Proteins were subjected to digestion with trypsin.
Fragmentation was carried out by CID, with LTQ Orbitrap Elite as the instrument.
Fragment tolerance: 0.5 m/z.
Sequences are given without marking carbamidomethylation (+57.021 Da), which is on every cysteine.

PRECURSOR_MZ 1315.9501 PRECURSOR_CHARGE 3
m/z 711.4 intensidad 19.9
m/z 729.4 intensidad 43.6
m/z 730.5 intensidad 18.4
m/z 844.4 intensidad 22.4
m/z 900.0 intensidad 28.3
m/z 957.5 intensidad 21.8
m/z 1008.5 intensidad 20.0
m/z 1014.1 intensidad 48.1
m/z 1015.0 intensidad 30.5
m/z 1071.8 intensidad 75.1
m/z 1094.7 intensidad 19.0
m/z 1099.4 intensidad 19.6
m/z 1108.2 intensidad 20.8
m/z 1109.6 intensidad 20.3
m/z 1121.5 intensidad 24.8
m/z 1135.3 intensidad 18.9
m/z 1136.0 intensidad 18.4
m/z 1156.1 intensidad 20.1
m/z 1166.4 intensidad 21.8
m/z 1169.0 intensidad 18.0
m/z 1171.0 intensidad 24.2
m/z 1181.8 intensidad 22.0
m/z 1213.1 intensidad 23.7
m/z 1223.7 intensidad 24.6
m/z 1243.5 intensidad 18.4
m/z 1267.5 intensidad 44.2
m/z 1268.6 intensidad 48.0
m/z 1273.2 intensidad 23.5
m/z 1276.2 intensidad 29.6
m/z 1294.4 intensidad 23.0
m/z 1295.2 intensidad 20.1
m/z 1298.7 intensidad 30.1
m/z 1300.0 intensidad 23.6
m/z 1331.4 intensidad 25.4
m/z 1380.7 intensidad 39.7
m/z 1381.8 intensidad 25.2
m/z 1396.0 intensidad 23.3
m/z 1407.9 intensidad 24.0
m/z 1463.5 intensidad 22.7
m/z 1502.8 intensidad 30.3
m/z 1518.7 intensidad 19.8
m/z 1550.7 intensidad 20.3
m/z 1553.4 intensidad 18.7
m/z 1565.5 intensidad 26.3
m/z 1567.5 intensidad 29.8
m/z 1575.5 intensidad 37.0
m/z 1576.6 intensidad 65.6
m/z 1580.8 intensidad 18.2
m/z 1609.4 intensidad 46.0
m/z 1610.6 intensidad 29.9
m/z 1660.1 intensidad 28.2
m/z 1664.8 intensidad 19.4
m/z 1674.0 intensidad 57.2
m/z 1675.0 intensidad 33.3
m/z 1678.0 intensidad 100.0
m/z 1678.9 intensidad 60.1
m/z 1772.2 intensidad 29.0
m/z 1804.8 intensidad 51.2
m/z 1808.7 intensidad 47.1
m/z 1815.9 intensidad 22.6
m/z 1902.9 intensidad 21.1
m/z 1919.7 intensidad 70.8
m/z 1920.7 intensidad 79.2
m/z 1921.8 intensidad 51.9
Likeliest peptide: YFMLNKPQGYVCSTDDPDHPTVLYFLDEPVAWK
Match confidence: good, 90%
Modifications: only the fixed ones | Molecular formula: C183H261N41O53S2 | Mass error: -3.7 ppm | Cleavages seen: 13 of 32 | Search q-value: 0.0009 | Neutral mass: 3944.828 Da
Peak annotations: 729.4: y6, 844.4: y7, 957.5: y8, 1267.5: y10, 1380.7: y11, 1580.8: y13, 1678.0: y14, 1014.1: y17²⁺, 1071.8: y18²⁺, 1575.5: y27²⁺, 1169.0: y30³⁺, 1804.8: b15, 1919.7: b16, 1135.3: b19²⁺, 1609.4: b27²⁺, 1674.0: b28²⁺, 1772.2: b30²⁺, 1181.8: b30³⁺, 1664.8: b28-H2O²⁺, 730.5: y6+i, 1381.8: y11+i, 1678.9: y14+i, 1920.7: b16+i